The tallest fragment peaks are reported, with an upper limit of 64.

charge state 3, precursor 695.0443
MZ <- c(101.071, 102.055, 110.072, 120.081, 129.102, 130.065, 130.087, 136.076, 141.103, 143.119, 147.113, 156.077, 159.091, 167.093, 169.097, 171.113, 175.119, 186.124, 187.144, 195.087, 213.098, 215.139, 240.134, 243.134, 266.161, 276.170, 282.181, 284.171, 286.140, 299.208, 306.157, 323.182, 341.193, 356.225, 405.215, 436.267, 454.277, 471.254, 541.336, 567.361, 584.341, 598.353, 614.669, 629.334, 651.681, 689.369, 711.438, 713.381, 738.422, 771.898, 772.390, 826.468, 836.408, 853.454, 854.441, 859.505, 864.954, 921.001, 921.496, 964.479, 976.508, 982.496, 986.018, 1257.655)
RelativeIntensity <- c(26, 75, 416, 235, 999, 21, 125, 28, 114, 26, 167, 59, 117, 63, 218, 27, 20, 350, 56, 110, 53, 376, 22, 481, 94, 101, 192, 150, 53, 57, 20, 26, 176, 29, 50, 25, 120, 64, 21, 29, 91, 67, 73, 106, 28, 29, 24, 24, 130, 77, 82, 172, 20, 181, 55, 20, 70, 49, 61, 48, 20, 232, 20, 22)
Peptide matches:
- IELK(+57.02)GIDFKEDGNILGHK (likely, 75%)
Measured neutral mass: 2082.111 Da
Ion assignments: 102.055 (imm. E), 110.072 (imm. H), 120.081 (imm. F), 129.102 (y_1-H2O), 130.087 (y_1-NH3), 143.119 (int(GI-CO)), 147.113 (y_1), 167.093 (int(GH-CO)), 171.113 (int(GI)), 195.087 (int(GH)), 215.139 (a_2), 243.134 (b_2), 266.161 (y_2-H2O), 276.170 (int(FK)), 284.171 (y_2), 286.140 (int(GID)), 299.208 (int(LK(+57.02))), 323.182 (y_3-H2O), 341.193 (y_3), 405.215 (int(FKE)), 436.267 (y_4-H2O), 454.277 (y_4), 471.254 (int(K(+57.02)GID)), 541.336 (b_4), 567.361 (y_5), 598.353 (b_5), 629.334 (y_11²⁺), 689.369 (p-NH3³⁺), 711.438 (b_6), 738.422 (y_7), 771.898 (y_14²⁺), 826.468 (b_7), 853.454 (y_8), 921.001 (y_16²⁺), 921.496 (y_16²⁺ M+1), 964.479 (y_9-H2O), 976.508 (y_17-H2O²⁺), 982.496 (y_9), 1257.655 (y_11)

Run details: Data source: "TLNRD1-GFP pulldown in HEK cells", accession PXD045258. Taxonomy: Homo sapiens. Sample conditions: strain: HEK293T; material: cell lysate; genotype: transient expression of GFP-TLNRD1; treatment: GFP-TLNRD1 bait; medium: DMEM with 10% fetal bovine serum; extract: GFP-Trap pulldown. enzyme=trypsin. Fragmentation by HCD; spectra measured on Orbitrap Fusion Lumos.